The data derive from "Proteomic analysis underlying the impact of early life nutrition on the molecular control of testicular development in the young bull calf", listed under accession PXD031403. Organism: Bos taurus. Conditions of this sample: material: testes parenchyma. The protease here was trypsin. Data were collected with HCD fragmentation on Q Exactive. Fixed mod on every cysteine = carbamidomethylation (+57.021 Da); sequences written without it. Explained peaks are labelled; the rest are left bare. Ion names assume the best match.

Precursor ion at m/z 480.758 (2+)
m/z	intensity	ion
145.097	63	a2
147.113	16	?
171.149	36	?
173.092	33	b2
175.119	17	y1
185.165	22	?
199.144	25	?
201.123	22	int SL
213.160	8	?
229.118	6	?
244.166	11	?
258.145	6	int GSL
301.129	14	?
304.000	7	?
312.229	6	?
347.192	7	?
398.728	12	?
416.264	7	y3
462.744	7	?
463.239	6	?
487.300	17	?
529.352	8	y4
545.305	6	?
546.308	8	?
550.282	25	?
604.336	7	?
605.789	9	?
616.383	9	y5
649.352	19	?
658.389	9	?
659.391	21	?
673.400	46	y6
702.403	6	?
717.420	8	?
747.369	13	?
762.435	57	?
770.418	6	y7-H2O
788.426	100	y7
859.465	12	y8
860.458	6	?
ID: TADGSLQIR, 0.99
Calculated monoisotopic mass: 959.5036 Da; Matched intensity: 46%; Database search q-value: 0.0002; Source protein: Fragile X messenger ribonucleoprotein 1 (FMR1, A0A3Q1LTC7); Taxon: Bos taurus; Measured neutral mass: 959.501 Da; Order taken from the database: Q7-I8